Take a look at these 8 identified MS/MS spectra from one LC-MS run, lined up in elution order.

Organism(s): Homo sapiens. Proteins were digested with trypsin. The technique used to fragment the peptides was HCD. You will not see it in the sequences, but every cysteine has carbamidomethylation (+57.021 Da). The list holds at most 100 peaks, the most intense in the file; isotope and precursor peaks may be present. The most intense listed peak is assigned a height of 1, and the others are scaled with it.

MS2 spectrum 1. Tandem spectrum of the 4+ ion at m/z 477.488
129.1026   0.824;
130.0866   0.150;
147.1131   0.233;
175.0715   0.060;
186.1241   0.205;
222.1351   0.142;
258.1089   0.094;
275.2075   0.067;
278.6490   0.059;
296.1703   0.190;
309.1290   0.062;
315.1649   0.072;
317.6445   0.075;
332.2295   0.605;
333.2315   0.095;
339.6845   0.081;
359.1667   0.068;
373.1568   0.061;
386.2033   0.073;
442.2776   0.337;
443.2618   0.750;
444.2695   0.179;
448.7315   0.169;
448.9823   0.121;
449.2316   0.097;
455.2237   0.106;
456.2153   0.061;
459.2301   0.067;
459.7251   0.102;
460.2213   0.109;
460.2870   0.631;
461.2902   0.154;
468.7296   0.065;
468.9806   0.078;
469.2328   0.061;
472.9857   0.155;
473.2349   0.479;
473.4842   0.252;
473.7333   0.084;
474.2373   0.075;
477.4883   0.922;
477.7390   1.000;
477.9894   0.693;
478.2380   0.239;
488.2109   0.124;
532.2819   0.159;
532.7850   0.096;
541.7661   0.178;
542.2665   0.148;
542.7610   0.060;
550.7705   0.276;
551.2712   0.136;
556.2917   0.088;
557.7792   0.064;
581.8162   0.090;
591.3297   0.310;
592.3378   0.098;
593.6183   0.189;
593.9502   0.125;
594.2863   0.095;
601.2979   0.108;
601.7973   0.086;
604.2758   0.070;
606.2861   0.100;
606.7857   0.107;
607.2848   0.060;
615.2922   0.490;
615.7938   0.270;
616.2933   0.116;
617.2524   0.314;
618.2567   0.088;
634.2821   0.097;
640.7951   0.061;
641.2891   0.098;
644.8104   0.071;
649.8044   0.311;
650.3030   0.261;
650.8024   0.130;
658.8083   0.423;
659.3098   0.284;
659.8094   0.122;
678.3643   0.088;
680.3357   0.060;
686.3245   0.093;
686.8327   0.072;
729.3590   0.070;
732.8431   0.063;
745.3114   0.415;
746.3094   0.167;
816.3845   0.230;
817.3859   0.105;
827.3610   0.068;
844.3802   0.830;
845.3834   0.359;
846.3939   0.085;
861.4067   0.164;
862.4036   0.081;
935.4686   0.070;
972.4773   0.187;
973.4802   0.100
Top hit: DSREEQVKQESMQGKK
Confidence: almost certain, 99%
Other possibilities: none in contention
Explained intensity: 87%
From protein: Alsin (ALS2, Q96Q42)
Fragment ions: y1-H2O (129.10), y1-NH3 (130.09), y1 (147.11), a2 (175.07), internal-GK (186.12), y4-NH3(2+) (222.14), internal-EQ (258.11), y2 (275.21), y5(2+) (296.17), b5(2+) (309.13), y3 (332.23), y3 iso1 (333.23), y6(2+) (339.68), b3 (359.17), b6(2+) (373.16), internal-KQE (386.20), y4-H2O (442.28), y4-NH3 (443.26), y4-NH3 iso1 (444.27), y15(4+) (448.73), y15(4+) iso1 (448.98), y15(4+) iso2 (449.23), y8-H2O(2+) (459.23), y8-NH3(2+) (459.73), y4 (460.29), y4 iso1 (461.29), precursor-H2O(4+) (472.99), precursor-NH3(4+) (473.23), precursor-NH3(4+) iso1 (473.48), precursor-NH3(4+) iso2 (473.73), precursor(4+) (477.49), precursor(4+) iso1 (477.74), precursor(4+) iso2 (477.99), precursor(4+) iso3 (478.24), b4 (488.21), y9(2+) (532.28), y9(2+) iso1 (532.79), b9-H2O(2+) (541.77), b9-H2O(2+) iso1 (542.27), b9(2+) (550.77), b9(2+) iso1 (551.27), y10(2+) (581.82), y5 (591.33), y5 iso1 (592.34), b10-H2O(2+) (606.29), b10-NH3(2+) (606.79), b10-NH3(2+) iso1 (607.28), b10(2+) (615.29), b10(2+) iso1 (615.79), b10(2+) iso2 (616.29), b5 (617.25), b5 iso1 (618.26), b11-H2O(2+) (649.80), b11-H2O(2+) iso1 (650.30), b11-H2O(2+) iso2 (650.80), b11(2+) (658.81), b11(2+) iso1 (659.31), b11(2+) iso2 (659.81), y6 (678.36), b6 (745.31), b6 iso1 (746.31), a7 (816.38), a7 iso1 (817.39), b7-NH3 (827.36), b7 (844.38), b7 iso1 (845.38), b7 iso2 (846.39), y8 (935.47), b8 (972.48), b8 iso1 (973.48)

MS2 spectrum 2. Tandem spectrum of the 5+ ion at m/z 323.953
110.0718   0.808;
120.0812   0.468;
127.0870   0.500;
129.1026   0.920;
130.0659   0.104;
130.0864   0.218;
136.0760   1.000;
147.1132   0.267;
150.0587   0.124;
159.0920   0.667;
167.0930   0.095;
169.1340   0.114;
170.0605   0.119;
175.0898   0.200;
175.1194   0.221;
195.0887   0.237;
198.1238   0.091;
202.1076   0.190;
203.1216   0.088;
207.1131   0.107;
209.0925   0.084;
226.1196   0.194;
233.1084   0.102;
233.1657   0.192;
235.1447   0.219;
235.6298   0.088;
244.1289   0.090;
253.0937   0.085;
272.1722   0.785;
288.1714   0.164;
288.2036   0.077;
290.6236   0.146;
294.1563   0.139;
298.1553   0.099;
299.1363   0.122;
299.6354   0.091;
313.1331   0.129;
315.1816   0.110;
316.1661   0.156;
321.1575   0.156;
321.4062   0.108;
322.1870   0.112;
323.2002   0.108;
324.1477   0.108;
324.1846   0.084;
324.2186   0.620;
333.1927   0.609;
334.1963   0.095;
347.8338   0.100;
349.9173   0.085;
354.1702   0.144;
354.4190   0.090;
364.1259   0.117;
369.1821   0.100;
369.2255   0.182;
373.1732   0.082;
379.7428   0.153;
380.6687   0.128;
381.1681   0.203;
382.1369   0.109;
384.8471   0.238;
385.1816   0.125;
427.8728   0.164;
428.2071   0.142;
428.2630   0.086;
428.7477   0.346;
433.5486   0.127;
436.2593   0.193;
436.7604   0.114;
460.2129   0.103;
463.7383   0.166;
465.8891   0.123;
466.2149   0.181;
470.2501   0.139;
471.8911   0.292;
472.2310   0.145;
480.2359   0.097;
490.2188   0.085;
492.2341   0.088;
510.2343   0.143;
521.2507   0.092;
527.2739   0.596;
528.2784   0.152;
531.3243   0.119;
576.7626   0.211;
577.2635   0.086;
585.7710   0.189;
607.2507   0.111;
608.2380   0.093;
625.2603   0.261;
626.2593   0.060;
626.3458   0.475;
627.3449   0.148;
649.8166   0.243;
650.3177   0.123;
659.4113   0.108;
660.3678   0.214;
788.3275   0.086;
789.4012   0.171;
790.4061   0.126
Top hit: AMN[+0.9840]KEDHYVGHWK
Confidence: almost certain, 99%
Other possibilities: none in contention
Explained intensity: 48%
From protein: Alsin (ALS2, Q96Q42)
Fragment ions: Imm-H (110.07), y1-H2O (129.10), y1-NH3 (130.09), Imm-Y (136.08), y1 (147.11), Imm-W (159.09), a2 (175.09), y3(2+) (235.63), internal-VGH (294.16), y2-H2O (315.18), y2-NH3 (316.17), y2 (333.19), y2 iso1 (334.20), y8(3+) (347.83), internal-EDH-H2O (364.13), internal-N[+0.9840]KE (373.17), internal-GHW (381.17), internal-EDH (382.14), y10(3+) (433.55), y7(2+) (463.74), y3 (470.25), y11(3+) (471.89), internal-VGHW (480.24), internal-KEDH (510.23), y8(2+) (521.25), y4 (527.27), y4 iso1 (528.28), y9-H2O(2+) (576.76), y9-H2O(2+) iso1 (577.26), y9(2+) (585.77), y5 (626.35), y5 iso1 (627.34), y10(2+) (649.82), y10(2+) iso1 (650.32), y6 (789.40), y6 iso1 (790.41)

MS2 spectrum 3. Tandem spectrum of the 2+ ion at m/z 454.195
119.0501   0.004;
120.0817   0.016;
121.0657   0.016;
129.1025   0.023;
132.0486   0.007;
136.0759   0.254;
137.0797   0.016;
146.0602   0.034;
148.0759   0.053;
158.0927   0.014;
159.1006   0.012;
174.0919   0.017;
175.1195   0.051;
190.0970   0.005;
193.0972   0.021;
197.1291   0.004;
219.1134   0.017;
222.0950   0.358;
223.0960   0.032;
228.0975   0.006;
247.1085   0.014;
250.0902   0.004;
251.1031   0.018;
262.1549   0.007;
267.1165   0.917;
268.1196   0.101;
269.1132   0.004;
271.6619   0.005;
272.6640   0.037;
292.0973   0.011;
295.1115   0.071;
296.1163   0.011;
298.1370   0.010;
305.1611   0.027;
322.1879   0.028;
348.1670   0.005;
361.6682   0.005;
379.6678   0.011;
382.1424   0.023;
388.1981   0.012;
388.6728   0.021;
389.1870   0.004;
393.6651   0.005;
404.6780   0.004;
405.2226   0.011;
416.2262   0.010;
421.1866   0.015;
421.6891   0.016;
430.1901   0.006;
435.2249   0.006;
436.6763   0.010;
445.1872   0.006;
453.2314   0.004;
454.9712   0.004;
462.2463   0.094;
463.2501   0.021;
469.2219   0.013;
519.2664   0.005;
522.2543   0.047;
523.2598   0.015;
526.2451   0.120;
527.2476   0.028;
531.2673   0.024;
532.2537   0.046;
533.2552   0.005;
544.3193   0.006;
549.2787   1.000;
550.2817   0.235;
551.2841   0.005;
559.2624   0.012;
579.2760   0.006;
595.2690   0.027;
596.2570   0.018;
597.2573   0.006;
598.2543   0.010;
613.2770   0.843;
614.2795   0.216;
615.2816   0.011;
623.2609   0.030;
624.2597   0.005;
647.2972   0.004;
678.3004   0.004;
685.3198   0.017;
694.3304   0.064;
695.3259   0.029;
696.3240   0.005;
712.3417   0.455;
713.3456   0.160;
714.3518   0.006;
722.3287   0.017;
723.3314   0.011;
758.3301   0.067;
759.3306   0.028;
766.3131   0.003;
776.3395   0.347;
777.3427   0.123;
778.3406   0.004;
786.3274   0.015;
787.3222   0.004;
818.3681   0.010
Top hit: MYSGM[+15.9949]FR
Confidence: almost certain, 99%
Other possibilities: none in contention
Explained intensity: 82%
From protein: Alsin (ALS2, Q96Q42)
Fragment ions: Imm-F (120.08), Imm-Y (136.08), Imm-Y iso1 (137.08), y1-NH3 (158.09), y1 (175.12), internal-YS (251.10), a2 (267.12), a2 iso1 (268.12), internal-SGM[+15.9949] (292.10), b2 (295.11), b2 iso1 (296.12), y5-H2O(2+) (298.14), y2-NH3 (305.16), y2 (322.19), y6-H2O(2+) (379.67), b3 (382.14), y6(2+) (388.67), y3-CH4SO (405.22), precursor-H2O(2+) (445.19), y4-CH4SO (462.25), y4-CH4SO iso1 (463.25), y3 (469.22), y4 (526.25), y4 iso1 (527.25), y5-CH4SO (549.28), y5-CH4SO iso1 (550.28), y5-CH4SO iso2 (551.28), y5-H2O (595.27), y5 (613.28), y5 iso1 (614.28), y5 iso2 (615.28), y6-CH4SO (712.34), y6-CH4SO iso1 (713.35), y6-CH4SO iso2 (714.35), y6-H2O (758.33), y6-H2O iso1 (759.33), y6 (776.34), y6 iso1 (777.34), y6 iso2 (778.34)

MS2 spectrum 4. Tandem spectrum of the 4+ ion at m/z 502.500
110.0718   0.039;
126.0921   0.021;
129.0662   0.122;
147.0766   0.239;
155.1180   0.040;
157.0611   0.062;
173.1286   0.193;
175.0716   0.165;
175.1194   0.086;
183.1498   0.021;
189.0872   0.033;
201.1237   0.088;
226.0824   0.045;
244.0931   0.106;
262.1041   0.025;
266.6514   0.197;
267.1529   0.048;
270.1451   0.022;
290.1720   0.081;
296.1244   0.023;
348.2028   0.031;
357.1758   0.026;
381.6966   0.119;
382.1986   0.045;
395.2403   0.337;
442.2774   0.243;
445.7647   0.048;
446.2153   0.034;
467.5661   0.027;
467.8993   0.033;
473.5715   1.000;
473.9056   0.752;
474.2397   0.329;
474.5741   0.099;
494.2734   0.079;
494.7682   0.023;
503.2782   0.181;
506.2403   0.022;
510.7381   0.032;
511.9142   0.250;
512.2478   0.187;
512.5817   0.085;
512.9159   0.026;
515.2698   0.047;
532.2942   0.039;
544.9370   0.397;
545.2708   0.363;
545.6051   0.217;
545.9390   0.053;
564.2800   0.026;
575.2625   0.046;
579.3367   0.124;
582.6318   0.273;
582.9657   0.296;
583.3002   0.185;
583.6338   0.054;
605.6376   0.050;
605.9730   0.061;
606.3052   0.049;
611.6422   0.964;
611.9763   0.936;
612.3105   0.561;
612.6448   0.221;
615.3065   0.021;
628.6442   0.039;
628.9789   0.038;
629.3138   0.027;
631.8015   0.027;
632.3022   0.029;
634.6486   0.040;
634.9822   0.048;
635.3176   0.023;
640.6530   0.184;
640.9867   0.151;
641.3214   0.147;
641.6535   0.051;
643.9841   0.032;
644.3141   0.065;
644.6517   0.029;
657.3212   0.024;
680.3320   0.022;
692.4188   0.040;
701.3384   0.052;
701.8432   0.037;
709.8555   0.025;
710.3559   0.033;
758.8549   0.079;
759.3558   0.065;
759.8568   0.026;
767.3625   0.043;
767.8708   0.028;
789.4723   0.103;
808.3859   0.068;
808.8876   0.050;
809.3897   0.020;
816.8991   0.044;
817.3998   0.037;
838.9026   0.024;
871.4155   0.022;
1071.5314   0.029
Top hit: SSSLVDIREEETEGGSRR
Confidence: almost certain, 99%
Other possibilities: none in contention
Explained intensity: 81%
From protein: Alsin (ALS2, Q96Q42)
Fragment ions: a2 (147.08), b2-H2O (157.06), internal-SL-CO (173.13), b2 (175.07), y1 (175.12), internal-SL (201.12), b3-H2O (244.09), b3 (262.10), y5(2+) (266.65), y5(2+) iso1 (267.15), b4-H2O (357.18), y7(2+) (381.70), y7(2+) iso1 (382.20), y8(2+) (446.22), y12(3+) (473.57), y12(3+) iso1 (473.91), y12(3+) iso2 (474.24), y12(3+) iso3 (474.57), y9(2+) (510.74), y13(3+) (511.91), y13(3+) iso1 (512.25), y13(3+) iso2 (512.58), y13(3+) iso3 (512.92), y5-NH3 (515.27), y5 (532.29), y14(3+) (544.94), y14(3+) iso1 (545.27), y14(3+) iso2 (545.61), y14(3+) iso3 (545.94), y10(2+) (575.26), y15(3+) (582.63), y15(3+) iso1 (582.97), y15(3+) iso2 (583.30), y15(3+) iso3 (583.63), y16(3+) (611.64), y16(3+) iso1 (611.98), y16(3+) iso2 (612.31), y16(3+) iso3 (612.64), y17(3+) (640.65), y17(3+) iso1 (640.99), y17(3+) iso2 (641.32), y17(3+) iso3 (641.65), y6-NH3 (644.31), y12-NH3(2+) (701.34), y12-NH3(2+) iso1 (701.84), y12(2+) (709.86), y12(2+) iso1 (710.36), y13-NH3(2+) (758.85), y13-NH3(2+) iso1 (759.36), y13-NH3(2+) iso2 (759.86), y13(2+) (767.36), y13(2+) iso1 (767.87), y14-NH3(2+) (808.39), y14-NH3(2+) iso1 (808.89), y14-NH3(2+) iso2 (809.39), y14(2+) (816.90), y14(2+) iso1 (817.40)
Probable second peptide in the scan: DTPLHPLGR (2+, m/z 503.28): y4 (442.28), b5 (564.28), y5 (579.34), y6 (692.42), y7 (789.47)

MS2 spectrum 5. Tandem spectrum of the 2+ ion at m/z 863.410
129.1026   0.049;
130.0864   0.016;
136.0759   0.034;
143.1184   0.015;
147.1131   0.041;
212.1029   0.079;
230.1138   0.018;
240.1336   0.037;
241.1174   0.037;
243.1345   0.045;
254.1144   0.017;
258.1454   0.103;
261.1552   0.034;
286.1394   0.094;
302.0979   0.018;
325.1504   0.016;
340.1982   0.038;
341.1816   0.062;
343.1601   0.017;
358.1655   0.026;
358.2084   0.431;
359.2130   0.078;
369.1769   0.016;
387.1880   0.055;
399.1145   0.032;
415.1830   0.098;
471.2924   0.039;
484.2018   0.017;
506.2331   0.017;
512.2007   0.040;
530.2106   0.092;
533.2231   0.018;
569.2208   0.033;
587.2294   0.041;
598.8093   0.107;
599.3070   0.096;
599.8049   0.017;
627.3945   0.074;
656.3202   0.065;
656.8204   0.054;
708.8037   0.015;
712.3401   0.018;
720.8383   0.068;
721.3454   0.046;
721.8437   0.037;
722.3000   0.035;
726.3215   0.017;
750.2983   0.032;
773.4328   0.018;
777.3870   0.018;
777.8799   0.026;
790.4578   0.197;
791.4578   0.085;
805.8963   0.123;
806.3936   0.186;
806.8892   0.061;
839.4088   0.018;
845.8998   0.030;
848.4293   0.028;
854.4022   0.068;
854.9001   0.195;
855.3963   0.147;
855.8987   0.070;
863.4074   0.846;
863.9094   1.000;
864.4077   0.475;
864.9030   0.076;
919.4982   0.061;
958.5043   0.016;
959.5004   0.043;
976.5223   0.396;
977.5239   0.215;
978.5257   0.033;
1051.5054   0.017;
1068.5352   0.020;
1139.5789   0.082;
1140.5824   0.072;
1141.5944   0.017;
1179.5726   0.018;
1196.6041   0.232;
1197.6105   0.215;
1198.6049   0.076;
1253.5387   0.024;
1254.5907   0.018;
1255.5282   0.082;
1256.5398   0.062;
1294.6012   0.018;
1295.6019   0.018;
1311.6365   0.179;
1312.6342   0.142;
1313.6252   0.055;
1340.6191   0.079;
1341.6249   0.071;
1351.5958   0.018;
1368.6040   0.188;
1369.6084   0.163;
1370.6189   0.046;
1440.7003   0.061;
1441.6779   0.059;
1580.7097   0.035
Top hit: N[+0.9840]GLEDGYGEYRIPNK
Confidence: almost certain, 99%
Other possibilities: none in contention
Explained intensity: 93%
From protein: Alsin (ALS2, Q96Q42)
Fragment ions: y1-H2O (129.10), y1-NH3 (130.09), Imm-Y (136.08), y1 (147.11), internal-PN (212.10), internal-LE (243.13), a3 (258.15), y2 (261.16), b3 (286.14), internal-EDG (302.10), y3-H2O (340.20), y3-NH3 (341.18), y3 (358.21), y3 iso1 (359.21), a4 (387.19), b4 (415.18), y4 (471.29), internal-GEYR (506.23), b5-H2O (512.20), b5 (530.21), b6-H2O (569.22), b6 (587.23), y10(2+) (598.81), y10(2+) iso1 (599.31), y10(2+) iso2 (599.80), y5 (627.39), y11(2+) (656.32), y11(2+) iso1 (656.82), y12-NH3(2+) (712.34), y12(2+) (720.84), y12(2+) iso1 (721.35), y12(2+) iso2 (721.84), a7 (722.30), b7 (750.30), y6-NH3 (773.43), y13(2+) (777.39), y6 (790.46), y6 iso1 (791.46), y14(2+) (805.90), y14(2+) iso1 (806.39), y14(2+) iso2 (806.89), precursor-H2O(2+) (854.40), precursor-NH3(2+) (854.90), precursor-NH3(2+) iso1 (855.40), precursor-NH3(2+) iso2 (855.90), precursor(2+) (863.41), precursor(2+) iso1 (863.91), precursor(2+) iso2 (864.41), precursor(2+) iso3 (864.90), y7 (919.50), y8-H2O (958.50), y8-NH3 (959.50), y8 (976.52), y8 iso1 (977.52), y8 iso2 (978.53), y9 (1139.58), y9 iso1 (1140.58), y9 iso2 (1141.59), y10-NH3 (1179.57), y10 (1196.60), y10 iso1 (1197.61), y10 iso2 (1198.60), b11 (1255.53), b11 iso1 (1256.54), y11-NH3 (1294.60), y11-NH3 iso1 (1295.60), y11 (1311.64), y11 iso1 (1312.63), a12 (1340.62), a12 iso1 (1341.62), b12-NH3 (1351.60), b12 (1368.60), b12 iso1 (1369.61), b12 iso2 (1370.62), y12 (1440.70)

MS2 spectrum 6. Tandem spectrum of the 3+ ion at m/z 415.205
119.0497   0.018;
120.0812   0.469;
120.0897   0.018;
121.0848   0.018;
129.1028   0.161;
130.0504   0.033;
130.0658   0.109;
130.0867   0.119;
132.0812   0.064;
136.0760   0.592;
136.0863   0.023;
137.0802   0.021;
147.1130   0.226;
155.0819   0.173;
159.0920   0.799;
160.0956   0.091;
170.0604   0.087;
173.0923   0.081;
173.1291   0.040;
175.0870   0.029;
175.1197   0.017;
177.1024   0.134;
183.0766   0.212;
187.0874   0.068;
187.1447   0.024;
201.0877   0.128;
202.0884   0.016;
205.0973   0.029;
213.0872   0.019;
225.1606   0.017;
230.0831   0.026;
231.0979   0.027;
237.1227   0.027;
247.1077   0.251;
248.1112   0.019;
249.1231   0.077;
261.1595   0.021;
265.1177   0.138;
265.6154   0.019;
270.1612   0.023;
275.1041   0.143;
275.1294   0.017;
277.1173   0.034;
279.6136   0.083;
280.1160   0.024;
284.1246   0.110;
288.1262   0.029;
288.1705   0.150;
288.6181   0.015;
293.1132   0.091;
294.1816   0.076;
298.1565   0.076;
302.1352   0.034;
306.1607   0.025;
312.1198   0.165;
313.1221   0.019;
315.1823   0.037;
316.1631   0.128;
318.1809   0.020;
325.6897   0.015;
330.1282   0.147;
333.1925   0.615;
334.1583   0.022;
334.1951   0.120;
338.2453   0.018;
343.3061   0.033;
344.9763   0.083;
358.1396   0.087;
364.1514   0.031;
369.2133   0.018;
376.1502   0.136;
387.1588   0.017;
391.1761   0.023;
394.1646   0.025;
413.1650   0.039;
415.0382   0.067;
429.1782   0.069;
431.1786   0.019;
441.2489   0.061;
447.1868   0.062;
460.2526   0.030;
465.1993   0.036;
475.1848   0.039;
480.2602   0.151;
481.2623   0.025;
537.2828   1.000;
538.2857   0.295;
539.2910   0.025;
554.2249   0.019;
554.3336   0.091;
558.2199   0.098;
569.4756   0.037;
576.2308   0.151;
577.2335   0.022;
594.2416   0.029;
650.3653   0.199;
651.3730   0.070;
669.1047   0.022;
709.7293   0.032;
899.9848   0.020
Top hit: EAEYTLGFWK
Confidence: almost certain, 99%
Other possibilities: none in contention
Explained intensity: 75%
From protein: Alsin (ALS2, Q96Q42)
Fragment ions: Imm-F (120.08), Imm-F iso1 (121.08), y1-H2O (129.10), y1-NH3 (130.09), Imm-Y (136.08), Imm-Y iso1 (137.08), y1 (147.11), Imm-W (159.09), Imm-W iso1 (160.10), a2 (173.09), internal-GF-CO (177.10), b2-H2O (183.08), b2 (201.09), internal-GF (205.10), internal-YT-CO (237.12), internal-YT-H2O (247.11), internal-YT-H2O iso1 (248.11), internal-YT (265.12), internal-EY-H2O (275.10), internal-EY (293.11), a3 (302.14), internal-FW-CO (306.16), b3-H2O (312.12), b3-H2O iso1 (313.12), y2-H2O (315.18), y2-NH3 (316.16), internal-LGF (318.18), y5(2+) (325.69), b3 (330.13), y2 (333.19), internal-FW (334.16), y2 iso1 (334.20), internal-AEY (364.15), internal-EYT-H2O (376.15), internal-GFW (391.18), internal-EYT (394.16), internal-AEYT (465.20), b4-H2O (475.18), y3 (480.26), y3 iso1 (481.26), y4 (537.28), y4 iso1 (538.29), y4 iso2 (539.29), b5-H2O (576.23), b5-H2O iso1 (577.23), b5 (594.24), y5 (650.37), y5 iso1 (651.37)

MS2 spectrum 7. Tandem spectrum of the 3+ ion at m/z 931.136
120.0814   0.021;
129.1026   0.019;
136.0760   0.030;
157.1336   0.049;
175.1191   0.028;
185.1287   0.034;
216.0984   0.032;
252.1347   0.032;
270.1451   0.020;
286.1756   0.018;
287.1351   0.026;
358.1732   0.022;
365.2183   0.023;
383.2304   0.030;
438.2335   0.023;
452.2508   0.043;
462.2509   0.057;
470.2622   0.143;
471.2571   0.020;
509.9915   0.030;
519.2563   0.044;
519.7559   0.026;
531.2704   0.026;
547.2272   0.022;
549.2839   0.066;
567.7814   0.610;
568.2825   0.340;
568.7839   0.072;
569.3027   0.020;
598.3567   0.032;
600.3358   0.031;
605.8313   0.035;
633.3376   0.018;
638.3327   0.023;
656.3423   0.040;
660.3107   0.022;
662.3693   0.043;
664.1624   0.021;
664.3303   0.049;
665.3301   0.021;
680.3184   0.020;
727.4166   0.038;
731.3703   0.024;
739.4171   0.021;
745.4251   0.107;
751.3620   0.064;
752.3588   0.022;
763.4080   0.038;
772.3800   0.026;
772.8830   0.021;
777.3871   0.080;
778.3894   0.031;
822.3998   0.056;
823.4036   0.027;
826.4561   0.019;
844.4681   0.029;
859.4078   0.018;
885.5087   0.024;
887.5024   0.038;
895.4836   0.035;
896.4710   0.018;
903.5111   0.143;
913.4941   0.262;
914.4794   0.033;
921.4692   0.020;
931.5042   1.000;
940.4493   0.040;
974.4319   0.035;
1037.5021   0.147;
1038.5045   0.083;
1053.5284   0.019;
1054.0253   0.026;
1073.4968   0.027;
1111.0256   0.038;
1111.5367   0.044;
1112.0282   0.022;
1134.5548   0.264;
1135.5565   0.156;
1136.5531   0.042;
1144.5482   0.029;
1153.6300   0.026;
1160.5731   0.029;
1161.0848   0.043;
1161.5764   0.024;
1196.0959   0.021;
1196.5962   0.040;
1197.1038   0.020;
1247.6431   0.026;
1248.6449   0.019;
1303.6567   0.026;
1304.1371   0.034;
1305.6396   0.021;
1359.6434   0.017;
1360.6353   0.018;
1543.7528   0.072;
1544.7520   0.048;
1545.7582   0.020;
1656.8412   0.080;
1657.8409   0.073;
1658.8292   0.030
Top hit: AISQAVDQALRGMSDLPPYGSGSSVQR isolated at M+1
Confidence: highly likely, 90%
Other possibilities: none in contention
Explained intensity: 46%
From protein: Alsin (ALS2, Q96Q42)
Fragment ions: Imm-Y (136.08), a2 (157.13), y1 (175.12), b2 (185.13), internal-SQ (216.10), internal-SQA (287.14), b5 (471.26), y10(2+) (519.26), y10(2+) iso1 (519.76), y11(2+) (567.78), y11(2+) iso1 (568.28), y11(2+) iso2 (568.78), b12(2+) (605.83), y6 (633.34), b15(2+) (772.38), b15(2+) iso1 (772.88), y8 (777.39), y8 iso1 (778.39), y9 (940.45), y10 (1037.50), y10 iso1 (1038.50), y20(2+) (1053.53), y20(2+) iso1 (1054.03), y11 (1134.55), y11 iso1 (1135.56), y11 iso2 (1136.55), b11 (1153.63), y22(2+) (1160.57), y22(2+) iso1 (1161.08), y22(2+) iso2 (1161.58), y23(2+) (1196.10), y23(2+) iso1 (1196.60), y23(2+) iso2 (1197.10), y12 (1247.64), y12 iso1 (1248.64), b15 (1543.75), b15 iso1 (1544.75), b15 iso2 (1545.76), b16 (1656.84), b16 iso1 (1657.84)

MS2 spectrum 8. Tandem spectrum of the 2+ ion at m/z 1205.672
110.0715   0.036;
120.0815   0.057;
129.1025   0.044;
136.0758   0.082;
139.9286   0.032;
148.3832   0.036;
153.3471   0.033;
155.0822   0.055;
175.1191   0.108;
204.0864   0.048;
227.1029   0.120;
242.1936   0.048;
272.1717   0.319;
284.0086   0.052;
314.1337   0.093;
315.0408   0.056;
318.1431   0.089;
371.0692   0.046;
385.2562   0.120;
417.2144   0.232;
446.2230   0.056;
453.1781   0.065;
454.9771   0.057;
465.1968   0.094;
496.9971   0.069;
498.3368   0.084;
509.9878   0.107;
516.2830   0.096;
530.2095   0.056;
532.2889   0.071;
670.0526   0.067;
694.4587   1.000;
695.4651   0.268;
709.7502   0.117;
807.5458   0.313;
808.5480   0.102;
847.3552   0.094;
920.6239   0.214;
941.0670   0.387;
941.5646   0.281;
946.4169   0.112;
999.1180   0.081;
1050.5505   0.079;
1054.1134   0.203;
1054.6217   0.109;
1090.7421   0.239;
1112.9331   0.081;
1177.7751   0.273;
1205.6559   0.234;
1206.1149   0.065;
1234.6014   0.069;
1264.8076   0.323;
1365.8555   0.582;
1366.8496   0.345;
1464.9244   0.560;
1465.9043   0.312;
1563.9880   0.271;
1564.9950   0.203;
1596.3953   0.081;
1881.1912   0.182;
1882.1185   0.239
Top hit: SESPEPGYVVTSSGLLLPVLLPR
Confidence: almost certain, 99%
Other possibilities: none in contention
Explained intensity: 74%
From protein: Alsin (ALS2, Q96Q42)
Fragment ions: Imm-Y (136.08), internal-PG (155.08), y1 (175.12), internal-PE (227.10), y2 (272.17), internal-ESP (314.13), internal-PGY (318.14), y3 (385.26), internal-PGYV (417.21), y4 (498.34), internal-PGYVV (516.28), b5 (530.21), y6 (694.46), y6 iso1 (695.47), y7 (807.55), y7 iso1 (808.55), b8 (847.36), y8 (920.62), y18(2+) (941.07), y18(2+) iso1 (941.56), b9 (946.42), y20(2+) (1054.11), y20(2+) iso1 (1054.62), y10 (1090.74), y11 (1177.78), y12 (1264.81), y13 (1365.86), y13 iso1 (1366.85), y14 (1464.92), y15 (1563.99), y15 iso1 (1565.00)